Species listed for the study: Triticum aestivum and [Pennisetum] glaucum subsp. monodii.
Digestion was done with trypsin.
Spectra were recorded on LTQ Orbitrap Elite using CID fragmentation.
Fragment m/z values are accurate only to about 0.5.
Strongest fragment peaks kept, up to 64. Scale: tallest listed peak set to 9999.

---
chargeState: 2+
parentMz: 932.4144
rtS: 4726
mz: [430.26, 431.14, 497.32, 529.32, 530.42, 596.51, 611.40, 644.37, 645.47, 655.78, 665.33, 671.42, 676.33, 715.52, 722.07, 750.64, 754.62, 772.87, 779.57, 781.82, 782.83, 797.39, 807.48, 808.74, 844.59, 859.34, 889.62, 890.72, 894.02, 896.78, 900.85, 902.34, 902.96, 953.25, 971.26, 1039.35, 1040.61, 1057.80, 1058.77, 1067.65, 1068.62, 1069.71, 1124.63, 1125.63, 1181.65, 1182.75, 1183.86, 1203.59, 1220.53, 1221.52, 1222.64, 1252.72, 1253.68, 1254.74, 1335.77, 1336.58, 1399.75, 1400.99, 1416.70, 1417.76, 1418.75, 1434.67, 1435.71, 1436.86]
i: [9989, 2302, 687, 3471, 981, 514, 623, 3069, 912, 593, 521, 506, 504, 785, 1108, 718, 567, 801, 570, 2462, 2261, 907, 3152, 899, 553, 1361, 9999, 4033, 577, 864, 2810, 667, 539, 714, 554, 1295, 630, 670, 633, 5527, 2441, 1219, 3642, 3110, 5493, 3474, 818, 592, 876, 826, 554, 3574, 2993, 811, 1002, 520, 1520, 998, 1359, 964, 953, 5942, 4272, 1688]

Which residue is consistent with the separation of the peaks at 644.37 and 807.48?
The residue matching the gap of 163.11 is tyrosine (Y), residue mass 163.06.

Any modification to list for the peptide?
Yes, the peptide bears oxidation on M5.

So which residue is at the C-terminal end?
R, that is, arginine.

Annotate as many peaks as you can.
430.26	y4
529.32	y5 +V
644.37	y6 +D
807.48	y7 +Y
1067.65	y9 +PY
1124.63	y10 +G
1181.65	y11 +G
1252.72	y12 +A
1399.75	y13 +M(+15.99)
797.39	b8
1220.53	b11 +PYY
1434.67	b13 +DV
665.33	b6-H2O
1203.59	b11-NH3
1416.70	b13-H2O
431.14	y4 isotope
530.42	y5 isotope
645.47	y6 isotope
1068.62	y9 isotope
1125.63	y10 isotope
1182.75	y11 isotope
1221.52	b11 isotope
1253.68	y12 isotope
1417.76	b13-H2O isotope
1435.71	b13 isotope

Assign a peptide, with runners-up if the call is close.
{"DSVYM(+15.99)AGGPYYDVPTGR": "99%"}